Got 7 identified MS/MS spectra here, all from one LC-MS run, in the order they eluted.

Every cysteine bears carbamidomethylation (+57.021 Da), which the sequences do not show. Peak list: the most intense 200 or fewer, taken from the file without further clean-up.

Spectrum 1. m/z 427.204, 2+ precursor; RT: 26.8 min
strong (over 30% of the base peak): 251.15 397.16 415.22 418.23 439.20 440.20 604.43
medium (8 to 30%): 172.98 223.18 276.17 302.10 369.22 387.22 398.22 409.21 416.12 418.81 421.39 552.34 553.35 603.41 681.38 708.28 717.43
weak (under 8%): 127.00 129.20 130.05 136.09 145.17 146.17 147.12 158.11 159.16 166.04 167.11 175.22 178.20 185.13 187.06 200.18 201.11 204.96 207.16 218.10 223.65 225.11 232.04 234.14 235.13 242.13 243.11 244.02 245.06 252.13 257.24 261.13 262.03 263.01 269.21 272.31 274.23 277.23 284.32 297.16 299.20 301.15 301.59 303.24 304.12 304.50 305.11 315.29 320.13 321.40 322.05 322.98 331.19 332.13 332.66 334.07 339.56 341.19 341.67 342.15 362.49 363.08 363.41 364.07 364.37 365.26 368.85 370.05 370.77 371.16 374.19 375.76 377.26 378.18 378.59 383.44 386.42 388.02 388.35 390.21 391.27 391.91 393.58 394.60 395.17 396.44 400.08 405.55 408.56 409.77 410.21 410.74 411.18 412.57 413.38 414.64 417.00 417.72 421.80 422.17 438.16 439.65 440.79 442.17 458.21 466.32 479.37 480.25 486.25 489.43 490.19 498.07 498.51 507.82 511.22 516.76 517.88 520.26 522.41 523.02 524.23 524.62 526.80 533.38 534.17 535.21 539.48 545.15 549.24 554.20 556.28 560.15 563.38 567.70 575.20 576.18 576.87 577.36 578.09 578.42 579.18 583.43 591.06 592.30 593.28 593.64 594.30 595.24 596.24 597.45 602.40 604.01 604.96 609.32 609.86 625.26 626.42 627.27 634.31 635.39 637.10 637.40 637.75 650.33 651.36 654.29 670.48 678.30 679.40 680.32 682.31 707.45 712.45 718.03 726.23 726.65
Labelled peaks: {"175.22": "y1 +R", "276.17": "y2 +T", "439.20": "y3 +Y", "552.34": "y4 +I", "681.38": "y5 +E", "172.98": "b2 +GD", "302.10": "b3 +E", "415.22": "b4 +I", "679.40": "b6 +YT", "397.16": "b4-H2O", "387.22": "a4", "418.23": "prec-H2O 2+", "398.22": "b4-H2O isotope", "416.12": "b4 isotope", "553.35": "y4 isotope", "682.31": "y5 isotope"}
Interpretation: GDEIYTR
ID confidence: high, 99%
Mods: none; Monoisotopic mass: 852.3977 Da; Matched intensity: 40%; Bonds covered: 5 of 6; From protein: NAD-dependent epimerase/dehydratase domain-containing protein (AB1Y20_009383, A0AB34K4B8); Taxon: Prymnesium parvum

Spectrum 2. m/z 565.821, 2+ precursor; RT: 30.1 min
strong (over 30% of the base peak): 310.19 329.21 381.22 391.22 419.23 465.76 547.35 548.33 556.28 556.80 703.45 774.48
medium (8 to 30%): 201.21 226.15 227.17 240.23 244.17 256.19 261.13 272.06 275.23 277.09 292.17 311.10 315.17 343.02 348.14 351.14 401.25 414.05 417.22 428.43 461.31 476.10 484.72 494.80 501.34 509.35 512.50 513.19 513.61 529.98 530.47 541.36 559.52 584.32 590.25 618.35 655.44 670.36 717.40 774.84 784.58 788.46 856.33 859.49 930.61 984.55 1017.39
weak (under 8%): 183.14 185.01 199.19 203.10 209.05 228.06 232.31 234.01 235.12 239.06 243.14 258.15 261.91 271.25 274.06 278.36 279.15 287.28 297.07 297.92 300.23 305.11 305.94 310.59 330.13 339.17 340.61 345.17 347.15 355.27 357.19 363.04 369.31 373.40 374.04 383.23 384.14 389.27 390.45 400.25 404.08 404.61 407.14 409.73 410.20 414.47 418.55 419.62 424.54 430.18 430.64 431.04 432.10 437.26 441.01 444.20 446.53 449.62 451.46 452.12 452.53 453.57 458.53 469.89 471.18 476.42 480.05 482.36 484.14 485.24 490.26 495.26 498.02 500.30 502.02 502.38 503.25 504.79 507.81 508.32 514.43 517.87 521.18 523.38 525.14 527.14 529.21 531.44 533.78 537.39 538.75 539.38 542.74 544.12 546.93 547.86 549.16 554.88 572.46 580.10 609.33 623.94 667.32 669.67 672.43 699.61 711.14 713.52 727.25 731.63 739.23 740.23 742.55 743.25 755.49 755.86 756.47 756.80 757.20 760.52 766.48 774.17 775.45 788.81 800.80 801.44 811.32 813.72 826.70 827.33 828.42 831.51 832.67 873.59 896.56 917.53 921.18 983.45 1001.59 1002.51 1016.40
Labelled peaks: {"275.23": "y2 +KK", "461.31": "y4 +GE", "590.25": "y5 +E", "703.45": "y6 +L", "774.48": "y7 +A", "930.61": "y9 +GV", "465.76": "y9 2+", "509.35": "y10 2+ +S", "201.21": "b2 +LS", "541.36": "b6", "670.36": "b7 +E", "984.55": "b10 +GEK", "183.14": "b2-H2O", "240.23": "b3-H2O", "523.38": "b6-H2O", "329.21": "a4", "428.43": "b5 or y8-H2O 2+", "556.80": "prec-H2O 2+"}
Interpretation: LSGVALEGEKK
ID confidence: high, 99%
Mods: none; Monoisotopic mass: 1129.6343 Da; Matched intensity: 25%; Bonds covered: 8 of 10; From protein: oligopeptidase A (AB1Y20_021400, A0AB34JI59); Taxon: Prymnesium parvum

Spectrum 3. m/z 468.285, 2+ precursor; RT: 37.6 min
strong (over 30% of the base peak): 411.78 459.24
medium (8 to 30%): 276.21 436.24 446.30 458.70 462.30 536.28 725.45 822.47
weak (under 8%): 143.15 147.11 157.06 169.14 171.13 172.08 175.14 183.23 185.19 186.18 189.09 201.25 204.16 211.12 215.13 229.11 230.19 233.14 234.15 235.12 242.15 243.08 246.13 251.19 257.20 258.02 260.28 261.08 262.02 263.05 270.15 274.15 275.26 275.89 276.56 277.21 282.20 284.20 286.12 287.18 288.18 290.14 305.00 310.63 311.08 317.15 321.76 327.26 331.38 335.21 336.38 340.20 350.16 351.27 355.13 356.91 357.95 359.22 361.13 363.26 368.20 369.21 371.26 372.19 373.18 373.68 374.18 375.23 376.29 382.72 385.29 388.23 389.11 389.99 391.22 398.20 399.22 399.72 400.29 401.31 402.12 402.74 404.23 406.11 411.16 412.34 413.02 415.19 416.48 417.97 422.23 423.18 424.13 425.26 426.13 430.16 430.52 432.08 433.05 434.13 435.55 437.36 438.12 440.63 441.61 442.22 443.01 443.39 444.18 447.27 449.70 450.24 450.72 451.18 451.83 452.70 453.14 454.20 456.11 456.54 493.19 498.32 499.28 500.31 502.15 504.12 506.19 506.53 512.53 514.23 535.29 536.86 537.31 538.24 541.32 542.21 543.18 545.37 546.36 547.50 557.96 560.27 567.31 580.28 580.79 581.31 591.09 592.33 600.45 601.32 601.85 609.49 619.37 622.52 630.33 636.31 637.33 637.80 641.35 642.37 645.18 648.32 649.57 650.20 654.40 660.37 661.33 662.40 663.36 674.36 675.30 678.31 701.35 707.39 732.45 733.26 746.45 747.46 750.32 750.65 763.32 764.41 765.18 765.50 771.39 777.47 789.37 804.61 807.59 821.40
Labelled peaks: {"204.16": "y2 +GK", "654.40": "y6", "725.45": "y7 +A", "822.47": "y8 +P", "411.78": "y8 2+", "211.12": "b2 +IP", "282.20": "b3 +A", "619.37": "b6 +SHL", "732.45": "b7 +L", "789.37": "b8 +G", "183.23": "a2", "459.24": "prec-H2O 2+", "733.26": "b7 isotope"}
Interpretation: IPASHLLGK
ID confidence: high, 98%
Mods: none; Monoisotopic mass: 934.5600 Da; Matched intensity: 35%; Bonds covered: 6 of 8; From protein: Short-chain specific acyl-CoA dehydrogenase, mitochondrial (AB1Y20_011626, A0AB34IKB8); Taxon: Prymnesium parvum

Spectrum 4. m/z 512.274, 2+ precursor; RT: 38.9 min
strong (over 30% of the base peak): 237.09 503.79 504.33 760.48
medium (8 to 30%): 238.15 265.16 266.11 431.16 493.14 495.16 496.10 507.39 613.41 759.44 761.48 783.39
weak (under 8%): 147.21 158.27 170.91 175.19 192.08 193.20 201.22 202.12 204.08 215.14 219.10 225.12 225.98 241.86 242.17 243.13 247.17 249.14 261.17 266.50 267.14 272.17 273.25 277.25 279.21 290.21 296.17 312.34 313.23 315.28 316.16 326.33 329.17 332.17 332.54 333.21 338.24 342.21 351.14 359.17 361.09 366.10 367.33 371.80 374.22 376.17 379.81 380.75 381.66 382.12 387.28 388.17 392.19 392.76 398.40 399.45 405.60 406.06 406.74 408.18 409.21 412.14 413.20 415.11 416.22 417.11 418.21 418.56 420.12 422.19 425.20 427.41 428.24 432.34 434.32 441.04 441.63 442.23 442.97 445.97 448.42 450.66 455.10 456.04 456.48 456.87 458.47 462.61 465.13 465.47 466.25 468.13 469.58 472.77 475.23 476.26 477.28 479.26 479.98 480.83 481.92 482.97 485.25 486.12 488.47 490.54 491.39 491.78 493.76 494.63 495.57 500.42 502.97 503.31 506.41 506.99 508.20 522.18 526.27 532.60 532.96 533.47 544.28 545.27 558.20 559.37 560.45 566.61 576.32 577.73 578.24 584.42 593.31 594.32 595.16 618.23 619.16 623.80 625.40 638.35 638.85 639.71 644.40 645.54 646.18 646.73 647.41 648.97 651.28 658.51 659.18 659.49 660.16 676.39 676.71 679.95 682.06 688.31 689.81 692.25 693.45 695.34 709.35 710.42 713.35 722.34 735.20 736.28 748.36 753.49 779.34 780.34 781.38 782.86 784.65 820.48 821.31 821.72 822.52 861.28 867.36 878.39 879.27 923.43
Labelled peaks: {"204.08": "y2 +GK", "332.17": "y3 +Q", "431.16": "y4 +V", "759.44": "y7 +TNI", "265.16": "b2 +TY", "366.10": "b3 +T", "593.31": "b5 +NI", "820.48": "b7 +VQ", "237.09": "a2"}
Interpretation: TYTNIVQGK
ID confidence: fairly high, 95%
Mods: none; Monoisotopic mass: 1022.5397 Da; Matched intensity: 12%; Bonds covered: 5 of 8; From protein: cGMP-dependent protein kinase (AB1Y20_006698, A0AB34J133); Taxon: Prymnesium parvum

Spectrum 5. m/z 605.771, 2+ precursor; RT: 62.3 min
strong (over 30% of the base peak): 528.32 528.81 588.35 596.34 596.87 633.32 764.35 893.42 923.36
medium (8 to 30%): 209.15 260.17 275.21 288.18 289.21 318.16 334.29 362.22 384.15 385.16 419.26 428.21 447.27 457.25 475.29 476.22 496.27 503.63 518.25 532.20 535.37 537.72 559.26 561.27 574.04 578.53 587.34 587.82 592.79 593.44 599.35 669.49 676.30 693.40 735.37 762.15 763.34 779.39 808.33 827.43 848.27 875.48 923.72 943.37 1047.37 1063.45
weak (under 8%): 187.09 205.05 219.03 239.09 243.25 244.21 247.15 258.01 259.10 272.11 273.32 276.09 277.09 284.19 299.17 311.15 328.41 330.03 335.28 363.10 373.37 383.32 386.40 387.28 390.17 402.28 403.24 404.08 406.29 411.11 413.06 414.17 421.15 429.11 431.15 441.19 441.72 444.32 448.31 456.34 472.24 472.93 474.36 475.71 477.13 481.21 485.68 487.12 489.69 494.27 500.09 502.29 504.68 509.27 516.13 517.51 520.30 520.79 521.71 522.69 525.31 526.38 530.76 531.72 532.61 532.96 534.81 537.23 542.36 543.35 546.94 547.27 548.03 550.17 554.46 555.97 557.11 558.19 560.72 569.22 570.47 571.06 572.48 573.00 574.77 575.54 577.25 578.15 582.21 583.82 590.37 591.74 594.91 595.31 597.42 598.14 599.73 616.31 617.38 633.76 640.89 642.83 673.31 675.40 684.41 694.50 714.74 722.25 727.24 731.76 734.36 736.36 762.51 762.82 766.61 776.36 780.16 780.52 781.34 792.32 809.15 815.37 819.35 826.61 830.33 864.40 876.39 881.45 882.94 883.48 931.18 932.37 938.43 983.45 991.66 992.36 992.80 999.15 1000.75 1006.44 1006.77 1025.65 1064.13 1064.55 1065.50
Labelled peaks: {"275.21": "y2 +QK", "518.25": "y4 +DQ", "633.32": "y5 +D", "764.35": "y6 +M", "893.42": "y7 +E", "1006.44": "y8 +I", "1063.45": "y9 +G", "318.16": "b3 +FGI", "447.27": "b4 +E", "693.40": "b6 +MD", "808.33": "b7 +D", "385.16": "y3-H2O", "187.09": "b2-H2O", "1047.37": "b9-NH3", "419.26": "a4", "596.34": "prec-H2O 2+", "448.31": "b4 isotope", "694.50": "b6 isotope", "809.15": "b7 isotope"}
Interpretation: FGIEMDDQQK
ID confidence: high, 99%
Mods: none; Monoisotopic mass: 1209.5336 Da; Matched intensity: 24%; Bonds covered: 8 of 9; From protein: Glutathione transferase (AB1Y20_008633, A0AB34IUG0); Taxon: Prymnesium parvum

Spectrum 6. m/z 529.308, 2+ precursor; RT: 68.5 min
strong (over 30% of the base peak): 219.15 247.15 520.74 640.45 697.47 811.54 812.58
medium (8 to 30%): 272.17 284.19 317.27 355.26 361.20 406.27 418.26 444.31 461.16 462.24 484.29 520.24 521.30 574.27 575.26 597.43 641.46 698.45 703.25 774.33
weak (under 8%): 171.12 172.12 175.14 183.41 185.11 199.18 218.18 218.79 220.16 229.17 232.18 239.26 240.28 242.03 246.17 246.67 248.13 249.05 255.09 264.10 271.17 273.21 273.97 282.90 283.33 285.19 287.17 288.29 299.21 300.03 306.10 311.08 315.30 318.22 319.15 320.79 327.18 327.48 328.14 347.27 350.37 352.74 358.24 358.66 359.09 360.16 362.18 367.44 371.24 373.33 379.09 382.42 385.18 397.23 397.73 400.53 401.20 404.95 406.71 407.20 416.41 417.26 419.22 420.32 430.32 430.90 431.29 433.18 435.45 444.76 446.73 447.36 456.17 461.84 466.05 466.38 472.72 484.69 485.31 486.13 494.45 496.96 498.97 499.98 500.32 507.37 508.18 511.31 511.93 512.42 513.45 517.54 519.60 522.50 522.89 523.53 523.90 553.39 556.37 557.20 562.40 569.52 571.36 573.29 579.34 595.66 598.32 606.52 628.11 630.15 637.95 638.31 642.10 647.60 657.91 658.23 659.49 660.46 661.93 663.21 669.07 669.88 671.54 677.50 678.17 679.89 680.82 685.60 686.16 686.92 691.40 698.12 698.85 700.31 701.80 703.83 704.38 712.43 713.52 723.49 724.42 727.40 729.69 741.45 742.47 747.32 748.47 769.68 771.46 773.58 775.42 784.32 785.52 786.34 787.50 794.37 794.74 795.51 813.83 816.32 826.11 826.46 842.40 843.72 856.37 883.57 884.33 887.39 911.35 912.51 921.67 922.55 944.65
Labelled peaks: {"175.14": "y1 +R", "246.17": "y2 +A", "317.27": "y3 +A", "430.32": "y4 +L", "272.17": "y5 2+ +L", "640.45": "y6 +P", "697.47": "y7 +G", "811.54": "y8 +N", "406.27": "y8 2+", "247.15": "b2 +FV", "361.20": "b3 +N", "418.26": "b4 +G", "741.45": "b7 +PLL", "883.57": "b9 +AA", "299.21": "y3-H2O", "401.20": "b4-NH3", "724.42": "b7-NH3", "795.51": "b8-NH3", "219.15": "a2", "520.74": "prec-H2O 2+", "362.18": "b3 isotope", "419.22": "b4 isotope", "641.46": "y6 isotope", "742.47": "b7 isotope"}
Interpretation: FVNGPLLAAR
ID confidence: high, 99%
Mods: none; Monoisotopic mass: 1056.6080 Da; Matched intensity: 42%; Bonds covered: 8 of 9; From protein: Uncharacterized protein (AB1Y20_013730, A0AB34IHF6); Taxon: Prymnesium parvum

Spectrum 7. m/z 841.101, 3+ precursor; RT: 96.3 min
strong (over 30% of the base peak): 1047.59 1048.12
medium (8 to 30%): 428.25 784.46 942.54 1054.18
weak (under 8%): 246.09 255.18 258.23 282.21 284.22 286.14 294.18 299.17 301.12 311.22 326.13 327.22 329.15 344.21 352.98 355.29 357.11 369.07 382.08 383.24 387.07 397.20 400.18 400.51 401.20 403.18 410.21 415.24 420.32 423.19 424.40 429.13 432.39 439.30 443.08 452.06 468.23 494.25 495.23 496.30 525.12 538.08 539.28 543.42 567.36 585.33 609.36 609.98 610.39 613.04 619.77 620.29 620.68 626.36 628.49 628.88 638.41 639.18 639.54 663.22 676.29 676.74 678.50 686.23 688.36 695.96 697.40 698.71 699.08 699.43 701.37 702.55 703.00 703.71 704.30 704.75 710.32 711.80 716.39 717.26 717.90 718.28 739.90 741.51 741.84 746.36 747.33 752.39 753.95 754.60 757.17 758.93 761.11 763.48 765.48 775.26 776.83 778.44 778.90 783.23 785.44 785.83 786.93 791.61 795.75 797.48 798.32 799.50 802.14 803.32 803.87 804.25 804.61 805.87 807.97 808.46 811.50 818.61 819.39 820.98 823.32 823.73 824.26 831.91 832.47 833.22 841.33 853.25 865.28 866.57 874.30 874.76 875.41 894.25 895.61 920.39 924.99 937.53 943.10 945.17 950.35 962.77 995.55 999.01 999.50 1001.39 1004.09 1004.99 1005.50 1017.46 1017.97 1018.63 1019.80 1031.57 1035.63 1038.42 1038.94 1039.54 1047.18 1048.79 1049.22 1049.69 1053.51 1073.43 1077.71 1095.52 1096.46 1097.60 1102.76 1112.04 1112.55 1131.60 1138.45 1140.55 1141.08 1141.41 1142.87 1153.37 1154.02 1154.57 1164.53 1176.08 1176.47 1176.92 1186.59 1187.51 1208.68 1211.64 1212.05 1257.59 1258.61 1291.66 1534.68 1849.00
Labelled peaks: {"942.54": "y17 2+", "999.01": "y18 2+ +L", "1047.59": "y19 2+ +P", "698.71": "y19 3+", "1112.04": "y20 2+ +E", "1140.55": "y21 2+ +G", "761.11": "y21 3+", "1176.08": "y22 2+ +A", "784.46": "y22 3+", "428.25": "b5", "638.41": "b7 +PL", "357.11": "y3-H2O", "410.21": "b5-H2O", "620.29": "b7-H2O", "400.18": "a5", "429.13": "b5 isotope"}
Interpretation: VAAGEPLPLTQDQLTLAGHSFEAR
ID confidence: fairly high, 90%
Mods: none; Monoisotopic mass: 2520.2973 Da; Matched intensity: 48%; Bonds covered: 6 of 23; From protein: Uncharacterized protein (AB1Y20_003520, A0AB34J781); Taxon: Prymnesium parvum

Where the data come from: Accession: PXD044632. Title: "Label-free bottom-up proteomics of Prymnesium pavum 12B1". The sample derives from Prymnesium parvum. Conditions of this sample: strain: 12B1; material: lyophilized cell pellet; extract: tryptic peptides (urea/SDS lysate). Digestion protease: trypsin. Which instrument and fragmentation? Orbitrap Fusion and CID. MS2 resolution: low (0.5 m/z tolerance).